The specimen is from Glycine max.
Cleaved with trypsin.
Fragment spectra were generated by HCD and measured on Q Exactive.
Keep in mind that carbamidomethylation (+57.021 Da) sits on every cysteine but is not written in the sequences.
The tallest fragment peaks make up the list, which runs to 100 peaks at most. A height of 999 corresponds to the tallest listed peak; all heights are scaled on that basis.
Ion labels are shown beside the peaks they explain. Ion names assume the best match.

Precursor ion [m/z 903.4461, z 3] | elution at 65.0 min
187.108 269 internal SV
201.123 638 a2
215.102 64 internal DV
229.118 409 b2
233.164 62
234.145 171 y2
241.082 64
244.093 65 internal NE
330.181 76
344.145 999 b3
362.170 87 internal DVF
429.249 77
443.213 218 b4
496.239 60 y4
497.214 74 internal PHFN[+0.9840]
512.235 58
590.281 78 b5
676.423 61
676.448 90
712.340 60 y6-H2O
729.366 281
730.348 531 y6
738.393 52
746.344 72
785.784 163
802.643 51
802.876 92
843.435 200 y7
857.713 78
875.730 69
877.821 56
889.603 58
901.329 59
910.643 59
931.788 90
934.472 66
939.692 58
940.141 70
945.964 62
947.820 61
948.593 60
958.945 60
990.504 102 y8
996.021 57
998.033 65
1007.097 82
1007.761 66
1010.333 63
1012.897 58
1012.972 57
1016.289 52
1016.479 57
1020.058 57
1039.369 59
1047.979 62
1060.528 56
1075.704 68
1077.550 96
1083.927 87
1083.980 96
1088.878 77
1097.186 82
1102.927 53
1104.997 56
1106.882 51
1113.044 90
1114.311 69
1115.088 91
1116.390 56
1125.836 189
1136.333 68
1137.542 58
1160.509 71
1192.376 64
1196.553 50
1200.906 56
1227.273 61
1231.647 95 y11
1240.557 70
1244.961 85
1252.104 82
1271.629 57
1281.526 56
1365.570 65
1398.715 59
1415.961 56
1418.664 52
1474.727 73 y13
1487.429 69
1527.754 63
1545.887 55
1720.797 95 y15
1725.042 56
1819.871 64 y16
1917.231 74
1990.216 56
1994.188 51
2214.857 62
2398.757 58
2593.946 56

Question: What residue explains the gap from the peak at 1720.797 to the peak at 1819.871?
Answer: The interval measures 99.074 and matches valine (V), residue mass 99.068.

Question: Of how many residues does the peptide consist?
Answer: Residues: 24.

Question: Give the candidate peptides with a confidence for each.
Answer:
  DLDVFLSVVDMNEGALFLPHFN[+0.9840]SK: 95%

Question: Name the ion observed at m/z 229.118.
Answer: What appears at m/z 229.118 is b2, namely the first 2 residues (DL), charge 1+.